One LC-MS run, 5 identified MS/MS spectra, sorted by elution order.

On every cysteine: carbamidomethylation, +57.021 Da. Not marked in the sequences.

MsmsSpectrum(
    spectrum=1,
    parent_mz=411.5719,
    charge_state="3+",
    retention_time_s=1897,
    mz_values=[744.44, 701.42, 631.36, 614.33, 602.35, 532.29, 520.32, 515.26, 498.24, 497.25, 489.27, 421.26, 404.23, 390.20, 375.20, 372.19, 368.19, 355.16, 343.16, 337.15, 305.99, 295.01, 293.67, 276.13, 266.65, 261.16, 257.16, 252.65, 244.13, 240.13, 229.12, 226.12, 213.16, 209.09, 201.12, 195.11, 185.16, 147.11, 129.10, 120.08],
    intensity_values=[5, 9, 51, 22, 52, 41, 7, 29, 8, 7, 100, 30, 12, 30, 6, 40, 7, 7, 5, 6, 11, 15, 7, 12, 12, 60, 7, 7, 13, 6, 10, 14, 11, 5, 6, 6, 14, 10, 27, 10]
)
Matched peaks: y1 147.11; y2 261.16; y3 390.20; y4 489.27; y5 602.35; y6 701.42; b2 257.16; b3 404.23; b4 532.29; b4²⁺ 266.65; b5 631.36; b6 744.44; y1-H2O 129.10; y2-NH3 244.13; y3-H2O 372.19; b2-NH3 240.13; b2-H2O²⁺ 120.08; b4-NH3 515.26; b5-NH3 614.33; internal VL-CO 185.16; internal VE-CO 201.12; internal VL 213.16; internal VE 229.12; internal QF 276.13; internal VEN 343.16; internal FQV 375.20
Suggested sequence: KQFQVLVENK (confident)
Calculated monoisotopic mass: 1231.6925 Da; Mass error: +1.1 ppm; Explained intensity: 82%

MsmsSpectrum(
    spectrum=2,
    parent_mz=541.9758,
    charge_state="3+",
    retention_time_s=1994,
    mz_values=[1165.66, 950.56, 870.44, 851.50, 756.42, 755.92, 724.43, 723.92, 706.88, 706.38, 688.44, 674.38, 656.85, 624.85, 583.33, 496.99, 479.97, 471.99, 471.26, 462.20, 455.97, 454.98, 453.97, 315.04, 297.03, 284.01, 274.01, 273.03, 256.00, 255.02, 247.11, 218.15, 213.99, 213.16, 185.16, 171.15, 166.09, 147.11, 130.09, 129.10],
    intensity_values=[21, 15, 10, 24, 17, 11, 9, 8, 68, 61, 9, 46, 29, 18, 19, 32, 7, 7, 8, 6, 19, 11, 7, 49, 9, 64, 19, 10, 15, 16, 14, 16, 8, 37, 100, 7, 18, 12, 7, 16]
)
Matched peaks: y1 147.11; y2 218.15; y6 688.44; y7 851.50; y8 950.56; y10 1165.66; y10²⁺ 583.33; y11²⁺ 656.85; y12²⁺ 706.38; y12³⁺ 471.26; y13²⁺ 755.92; b2 213.16; y1-H2O 129.10; y1-NH3 130.09; y11-CH4SO²⁺ 624.85; y12-CH4SO²⁺ 674.38; y13-CH4SO²⁺ 723.92; a2 185.16; internal VM(ox) 247.11; internal VM(ox)SQ 462.20; y12²⁺ iso1 706.88; y13-CH4SO²⁺ iso1 724.43; y13²⁺ iso1 756.42
Suggested sequence: LVVM(ox)SQVYKQTLAK (confident)
Calculated monoisotopic mass: 1622.9066 Da; Mass error: -0.6 ppm; Explained intensity: 65%

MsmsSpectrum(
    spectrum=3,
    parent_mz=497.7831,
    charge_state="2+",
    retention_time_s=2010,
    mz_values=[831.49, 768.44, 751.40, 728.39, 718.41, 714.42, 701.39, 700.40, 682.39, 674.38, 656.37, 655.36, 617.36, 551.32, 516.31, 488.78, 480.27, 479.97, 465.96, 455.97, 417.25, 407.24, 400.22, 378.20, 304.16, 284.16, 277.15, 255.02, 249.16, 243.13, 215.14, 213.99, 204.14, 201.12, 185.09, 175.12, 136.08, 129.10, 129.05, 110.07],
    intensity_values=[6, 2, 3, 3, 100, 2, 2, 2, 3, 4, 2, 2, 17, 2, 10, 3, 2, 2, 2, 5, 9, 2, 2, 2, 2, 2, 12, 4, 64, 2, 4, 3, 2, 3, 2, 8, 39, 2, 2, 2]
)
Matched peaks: y1 175.12; y2 304.16; y3 417.25; y4 516.31; y5 617.36; y6 718.41; y7 831.49; b2 277.15; b3 378.20; y3-NH3 400.22; y6-H2O 700.40; y7-H2O²⁺ 407.24; a2 249.16; precursor-H2O²⁺ 488.78; internal TV 201.12; internal IT 215.14; internal IQ(deam) 243.13; immonium Y 136.08
Suggested sequence: YITTVIQ(deam)R (confident)
Calculated monoisotopic mass: 993.5495 Da; Mass error: +2.2 ppm; Explained intensity: 84%

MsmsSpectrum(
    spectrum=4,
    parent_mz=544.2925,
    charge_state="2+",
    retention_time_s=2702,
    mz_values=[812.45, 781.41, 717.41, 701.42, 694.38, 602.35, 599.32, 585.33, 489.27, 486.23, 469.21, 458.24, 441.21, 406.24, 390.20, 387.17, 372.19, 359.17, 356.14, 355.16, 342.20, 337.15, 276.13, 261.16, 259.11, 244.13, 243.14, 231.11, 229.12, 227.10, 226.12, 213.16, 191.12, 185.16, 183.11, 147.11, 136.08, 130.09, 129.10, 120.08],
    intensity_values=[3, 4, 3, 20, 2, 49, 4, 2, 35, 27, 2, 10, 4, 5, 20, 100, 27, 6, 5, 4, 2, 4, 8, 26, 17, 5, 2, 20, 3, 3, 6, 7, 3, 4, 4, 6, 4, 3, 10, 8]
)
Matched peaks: y1 147.11; y2 261.16; y3 390.20; y4 489.27; y5 602.35; y6 701.42; b2 259.11; b3 387.17; b4 486.23; b5 599.32; y1-H2O 129.10; y1-NH3 130.09; y2-H2O 243.14; y2-NH3 244.13; y3-H2O 372.19; y5-NH3 585.33; y7-NH3 812.45; y7-H2O²⁺ 406.24; b4-NH3 469.21; a2 231.11; a3 359.17; a4 458.24; internal VL-CO 185.16; internal VL 213.16; internal VE 229.12; internal FQ 276.13; internal LVE 342.20; immonium F 120.08
Suggested sequence: (pyro)-QFQVLVENK (confident)
Calculated monoisotopic mass: 1086.5710 Da; Mass error: -0.5 ppm; Explained intensity: 91%

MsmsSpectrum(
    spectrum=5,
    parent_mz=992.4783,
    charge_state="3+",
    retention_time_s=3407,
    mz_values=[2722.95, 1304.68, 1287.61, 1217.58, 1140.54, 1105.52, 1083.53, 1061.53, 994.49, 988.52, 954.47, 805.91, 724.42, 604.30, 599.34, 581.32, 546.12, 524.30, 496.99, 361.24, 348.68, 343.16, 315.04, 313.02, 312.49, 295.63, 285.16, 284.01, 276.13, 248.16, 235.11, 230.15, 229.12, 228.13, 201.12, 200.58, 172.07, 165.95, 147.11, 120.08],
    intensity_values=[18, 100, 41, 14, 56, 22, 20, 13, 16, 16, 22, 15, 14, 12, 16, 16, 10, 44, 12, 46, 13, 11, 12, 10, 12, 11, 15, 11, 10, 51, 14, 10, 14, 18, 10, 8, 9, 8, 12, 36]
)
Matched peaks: y1 147.11; y2 248.16; y3 361.24; y4 524.30; y6 724.42; y8 954.47; y9 1083.53; y10 1140.54; y11 1287.61; b2 172.07; b3 285.16; b9 988.52; y2-H2O 230.15; internal SL 201.12; internal LN 228.13; internal LD 229.12; immonium F 120.08
Suggested sequence: NGLTLNFLDLEDINDFGEDDSLYITK at M+1 (probable)
Calculated monoisotopic mass: 2973.4131 Da; Explained intensity: 53%

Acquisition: Sample from Homo sapiens. Proteolysis: trypsin. Fragmented using HCD.